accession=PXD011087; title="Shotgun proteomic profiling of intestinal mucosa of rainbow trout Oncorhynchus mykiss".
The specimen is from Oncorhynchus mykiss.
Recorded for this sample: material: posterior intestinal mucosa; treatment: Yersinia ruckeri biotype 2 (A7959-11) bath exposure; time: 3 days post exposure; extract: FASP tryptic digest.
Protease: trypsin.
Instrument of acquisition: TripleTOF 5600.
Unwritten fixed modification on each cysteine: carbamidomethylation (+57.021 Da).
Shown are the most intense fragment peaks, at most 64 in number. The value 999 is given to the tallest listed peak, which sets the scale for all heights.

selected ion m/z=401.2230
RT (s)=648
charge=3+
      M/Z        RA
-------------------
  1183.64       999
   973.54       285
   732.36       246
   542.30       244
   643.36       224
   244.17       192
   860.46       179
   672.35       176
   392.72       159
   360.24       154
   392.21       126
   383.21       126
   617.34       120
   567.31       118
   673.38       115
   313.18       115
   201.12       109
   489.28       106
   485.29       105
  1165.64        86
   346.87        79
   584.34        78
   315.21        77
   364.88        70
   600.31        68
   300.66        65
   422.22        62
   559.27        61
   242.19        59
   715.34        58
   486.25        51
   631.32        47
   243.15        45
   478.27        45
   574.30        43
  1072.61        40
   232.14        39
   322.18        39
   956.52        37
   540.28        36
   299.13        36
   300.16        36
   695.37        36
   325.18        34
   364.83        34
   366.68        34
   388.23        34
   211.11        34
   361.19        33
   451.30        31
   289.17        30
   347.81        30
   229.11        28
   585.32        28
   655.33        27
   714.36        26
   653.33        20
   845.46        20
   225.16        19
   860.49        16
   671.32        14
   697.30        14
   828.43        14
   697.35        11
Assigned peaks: 973.54 is y8; 732.36 is y6; 860.46 is y7; 360.24 is y3; 617.34 is y5; 567.31 is b5-H2O; 201.12 is a2; 489.28 is y4; 600.31 is y5-NH3; 300.66 is y5-NH3++; 422.22 is y7-NH3++; 715.34 is y6-NH3; 478.27 is y8-H2O++; 1072.61 is y9; 956.52 is y8-NH3; 300.16 is y5-H2O++; 695.37 is b6-H2O; 366.68 is y6++; 211.11 is b2-H2O; 585.32 is b5; 714.36 is y6-H2O
Interpretation: EVLKDQEGRK, probability 0.99
PTMs: none
Monoisotopic mass: 1200.6463 Da
Precursor error: +0.8 ppm
Bond coverage: 7 of 9
Protein match: protein deglycase (LOC110528021, A0A060VNW3)
Position in protein: 90-99
Species: Oncorhynchus mykiss
Order not fixed by the main ion series: G8-K10